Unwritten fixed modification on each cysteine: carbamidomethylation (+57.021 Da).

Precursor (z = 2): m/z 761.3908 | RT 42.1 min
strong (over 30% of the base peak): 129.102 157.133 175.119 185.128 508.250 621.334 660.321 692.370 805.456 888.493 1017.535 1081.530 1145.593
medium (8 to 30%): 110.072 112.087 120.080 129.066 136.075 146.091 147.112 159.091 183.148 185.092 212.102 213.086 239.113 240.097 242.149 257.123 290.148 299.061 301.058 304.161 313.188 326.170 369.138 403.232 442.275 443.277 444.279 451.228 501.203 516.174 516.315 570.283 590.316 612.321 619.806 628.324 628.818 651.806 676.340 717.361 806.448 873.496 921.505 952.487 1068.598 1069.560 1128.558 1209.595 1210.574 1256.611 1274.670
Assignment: ALQQEM(+15.99)IALGFER [99%]
Elemental formula: C66H108N18O21S | Calculated monoisotopic mass: 1520.7657 Da | Intensity explained: 61% | Measured neutral mass: 1520.767 Da | Order not fixed by the main ion series: A1-L2
Peak annotations:
508.250  y4
692.370  y6
157.133  a2
621.334  y5
1017.535  y9-64
175.119  y1
1145.593  y10-64
185.128  b2
660.321  y11-18^2
888.493  y8-64
805.456  y7
1081.530  y9
120.080  imm. F
313.188  b3
1209.595  y10
304.161  y2
952.487  y8
242.149  int(LQ)
257.123  int(QQ)
451.228  y3
403.232  y7^2
717.361  y12-17^2
112.087  imm. R-17
570.283  b5

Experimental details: Proteolysis: trypsin. Peptides were fragmented with HCD and the spectra were recorded on Q Exactive.